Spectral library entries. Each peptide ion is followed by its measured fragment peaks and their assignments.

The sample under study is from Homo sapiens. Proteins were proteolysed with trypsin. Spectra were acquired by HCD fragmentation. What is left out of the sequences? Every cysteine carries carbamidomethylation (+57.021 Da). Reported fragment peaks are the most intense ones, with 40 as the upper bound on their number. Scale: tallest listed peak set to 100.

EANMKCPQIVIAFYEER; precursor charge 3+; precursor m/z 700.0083
101.071 = 12 "immonium Q"
102.055 = 12 "a1"
115.087 = 33
120.081 = 46 "immonium F"
129.102 = 40
136.076 = 38 "immonium Y"
155.082 = 19
171.076 = 15
173.092 = 24 "a2"
175.119 = 56 "y1"
183.076 = 17 "b2-18"
185.129 = 12 "IA internal"
185.164 = 20
226.119 = 37 "PQ internal"
251.103 = 15
262.151 = 17
286.103 = 26
297.120 = 40 "b3-18"
304.113 = 15
304.161 = 43 "y2"
315.129 = 19 "b3"
352.163 = 15
386.149 = 19 "CPQ internal"
480.206 = 13 "b8^2"
514.243 = 13 "KCPQ internal"
596.266 = 25 "y4"
617.335 = 16
716.280 = 37 "b6-18"
734.293 = 15 "b6"
743.338 = 53 "y5"
764.403 = 58
765.396 = 18
814.372 = 100 "y6"
927.458 = 87 "y7"
934.514 = 44
959.394 = 21 "b8"
1026.528 = 52 "y8"
1097.561 = 16
1139.588 = 16
1140.611 = 13
ID confidence: 0.99

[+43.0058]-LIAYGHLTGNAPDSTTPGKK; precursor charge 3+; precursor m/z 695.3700
147.113 = 35 "y1"
152.057 = 10
157.097 = 60 "b1"
175.119 = 21
185.091 = 10 "PD-28 internal"
195.088 = 18 "GH internal"
199.180 = 29
213.087 = 26 "PD internal"
217.136 = 27
227.175 = 9
242.185 = 9 "a2"
270.181 = 67 "b2"
283.176 = 49 "PGK internal"
302.153 = 18
341.218 = 30 "b3"
358.149 = 10 "YGH internal"
429.189 = 15 "AYGH internal"
429.282 = 100 "y4"
465.747 = 50 "y9^2"
492.253 = 9 "y10-18^2"
517.621 = 10
542.275 = 11 "b10^2"
631.382 = 10 "y6"
643.819 = 10
698.362 = 19 "b6"
718.414 = 47 "y7"
739.391 = 10
811.441 = 10 "b7"
814.386 = 37
833.430 = 33 "y8"
885.418 = 18
908.463 = 11
912.487 = 9 "b8"
930.491 = 79 "y9"
944.478 = 53
1083.559 = 21 "b10"
1148.574 = 18
1154.607 = 16 "b11"
1172.581 = 10 "y12"
1273.634 = 26 "y13"
ID confidence: 0.90

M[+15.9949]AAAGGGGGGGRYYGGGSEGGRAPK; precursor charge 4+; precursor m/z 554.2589
155.082 = 12 "b2-64"
191.085 = 73 "a2"
198.088 = 15
219.080 = 95 "b2"
226.119 = 32 "b3-64"
290.116 = 81 "b3"
293.179 = 12 "y6^2"
357.699 = 11 "y7^2"
361.151 = 12 "b4"
401.213 = 11 "y8^2"
446.240 = 14
520.245 = 38
538.510 = 37
538.763 = 13
550.011 = 15
567.341 = 11
580.611 = 14 "y19^3"
580.948 = 45
585.346 = 94 "y6"
599.623 = 41 "y20^3"
612.624 = 15
618.628 = 81 "y21^3"
618.960 = 100 "y21^3 13C"
642.303 = 91 "y22^3"
642.978 = 34
666.323 = 17
666.655 = 34
714.385 = 29 "y7"
784.880 = 13 "y16^2"
806.365 = 17
813.395 = 43 "y17^2"
825.331 = 34
841.900 = 15 "y18^2"
870.409 = 32 "y19^2"
870.925 = 29
898.926 = 46 "y20^2"
899.417 = 57
927.432 = 87 "y21^2"
972.482 = 12 "y11"
1464.582 = 12
ID confidence: 0.99